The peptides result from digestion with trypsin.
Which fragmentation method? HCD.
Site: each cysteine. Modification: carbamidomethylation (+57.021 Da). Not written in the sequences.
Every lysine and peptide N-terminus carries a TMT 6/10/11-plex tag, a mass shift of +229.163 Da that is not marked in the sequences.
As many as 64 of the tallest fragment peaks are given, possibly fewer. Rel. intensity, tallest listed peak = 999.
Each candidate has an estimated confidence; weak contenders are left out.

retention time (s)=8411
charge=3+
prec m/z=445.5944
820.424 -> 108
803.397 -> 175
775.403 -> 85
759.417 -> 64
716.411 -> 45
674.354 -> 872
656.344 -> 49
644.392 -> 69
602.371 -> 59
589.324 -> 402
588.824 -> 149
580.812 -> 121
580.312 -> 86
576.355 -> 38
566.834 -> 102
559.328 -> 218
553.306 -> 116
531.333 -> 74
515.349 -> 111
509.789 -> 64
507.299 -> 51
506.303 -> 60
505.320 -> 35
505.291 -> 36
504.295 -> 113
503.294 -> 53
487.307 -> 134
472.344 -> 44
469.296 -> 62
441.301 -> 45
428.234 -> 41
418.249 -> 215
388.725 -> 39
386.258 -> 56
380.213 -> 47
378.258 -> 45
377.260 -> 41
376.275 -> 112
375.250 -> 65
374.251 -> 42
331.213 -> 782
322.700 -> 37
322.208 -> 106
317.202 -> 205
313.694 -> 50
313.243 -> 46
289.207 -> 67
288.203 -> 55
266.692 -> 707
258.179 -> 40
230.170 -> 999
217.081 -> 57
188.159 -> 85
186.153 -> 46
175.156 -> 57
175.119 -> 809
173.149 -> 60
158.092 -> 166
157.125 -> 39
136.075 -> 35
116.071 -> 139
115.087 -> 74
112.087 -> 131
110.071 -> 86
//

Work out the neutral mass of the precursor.
Neutral mass = 3 × (m/z − 1.00728) = 1333.761 Da.

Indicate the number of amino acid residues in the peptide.
7 residues long.

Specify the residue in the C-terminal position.
That is arginine (R).

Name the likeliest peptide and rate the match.
SELDEKR, 99%

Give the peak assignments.
y1 175.119
y2 2+ 266.692
y3 2+ 331.213
y4 2+ 388.725
y6 2+ 509.789
b1 317.202
b3 559.328
b4 674.354
b5 803.397
y1-NH3 158.092
y2-NH3 515.349
y2-NH3 2+ 258.179
y3-NH3 644.392
y3-H2O 2+ 322.208
y3-NH3 2+ 322.700
y4-NH3 759.417
y4-NH3 2+ 380.213
b2-H2O 428.234
b4-H2O 656.344
a1 289.207
a2 418.249
a3 531.333
a5 775.403
int(EK-H2O) 469.296
int(EK) 487.307
immonium R-NH3 112.087
intact tag 230.170

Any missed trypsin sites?
Yes; the enzyme missed 1, after K6.

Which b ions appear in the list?
b1, b3, b4 and b5.

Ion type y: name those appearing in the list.
y1, y2, y3, y4 and y6.

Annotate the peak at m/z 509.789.
At m/z 509.789: y6 2+, corresponding to the last 6 residues (ELDEKR), charge 2+.